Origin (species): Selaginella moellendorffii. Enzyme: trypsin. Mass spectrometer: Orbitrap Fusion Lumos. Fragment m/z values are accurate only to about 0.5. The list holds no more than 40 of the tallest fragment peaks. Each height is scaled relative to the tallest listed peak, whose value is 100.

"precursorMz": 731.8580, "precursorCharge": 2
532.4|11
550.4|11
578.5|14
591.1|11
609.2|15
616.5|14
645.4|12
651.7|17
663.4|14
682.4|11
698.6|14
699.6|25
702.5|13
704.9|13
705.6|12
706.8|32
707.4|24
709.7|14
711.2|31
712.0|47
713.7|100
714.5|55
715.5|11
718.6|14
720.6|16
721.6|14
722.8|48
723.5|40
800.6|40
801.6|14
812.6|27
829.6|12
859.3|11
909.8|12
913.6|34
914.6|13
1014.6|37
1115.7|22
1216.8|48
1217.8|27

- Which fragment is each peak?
  578.5: y5, 812.6: y7 +SF, 913.6: y8 +T, 1014.6: y9 +T, 1115.7: y10 +T, 1216.8: y11 +T, 609.2: y11²⁺, 550.4: b5, 532.4: b5-H2O, 720.6: b7-H2O, 722.8: prec-H2O²⁺, 914.6: y8 iso1, 1217.8: y11 iso1

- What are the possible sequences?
  FVTTTTSFSSQEK
Estimated probability: 99%

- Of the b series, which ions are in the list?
  b5.

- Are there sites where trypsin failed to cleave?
  No, none.